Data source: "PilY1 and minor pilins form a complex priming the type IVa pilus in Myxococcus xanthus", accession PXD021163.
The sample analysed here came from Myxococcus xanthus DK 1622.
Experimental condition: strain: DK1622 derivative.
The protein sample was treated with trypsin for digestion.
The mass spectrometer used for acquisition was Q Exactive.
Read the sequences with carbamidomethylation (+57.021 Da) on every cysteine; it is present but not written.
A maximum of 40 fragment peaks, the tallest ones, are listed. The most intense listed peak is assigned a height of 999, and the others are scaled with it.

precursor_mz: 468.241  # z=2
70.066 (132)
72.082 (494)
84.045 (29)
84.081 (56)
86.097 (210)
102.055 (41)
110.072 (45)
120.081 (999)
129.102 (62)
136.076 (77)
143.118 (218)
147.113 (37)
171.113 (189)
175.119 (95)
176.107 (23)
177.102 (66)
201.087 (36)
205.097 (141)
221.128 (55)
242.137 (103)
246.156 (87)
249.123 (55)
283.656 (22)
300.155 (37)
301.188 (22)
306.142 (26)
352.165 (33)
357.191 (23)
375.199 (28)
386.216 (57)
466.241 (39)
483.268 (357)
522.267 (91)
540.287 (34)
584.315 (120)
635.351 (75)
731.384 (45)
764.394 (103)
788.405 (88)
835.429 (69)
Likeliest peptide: FGFTPPNR
Certainty: very strong, 99%
Modified residues: none
Elemental formula: C44H62N12O11
Peaks accounted for: {"70.066": "P immonium", "120.081": "F immonium", "175.119": "y1+", "177.102": "a2+", "205.097": "b2+", "221.128": "int(FT-CO)", "242.137": "y4++", "249.123": "int(FT)", "283.656": "y5-H2O++", "306.142": "int(GFT)", "352.165": "b3+", "357.191": "y6-H2O++", "386.216": "y3+", "466.241": "y4-NH3+", "483.268": "y4+", "584.315": "y5+", "731.384": "y6+", "788.405": "y7+"}
Likely co-fragmented peptide: VAELFEAR (2+, m/z 467.75): b2+ 171.113, y2+ 246.156, b3+ 300.155, y3+ 375.199, y4+ 522.267, y5+ 635.351, y6+ 764.394, y7+ 835.429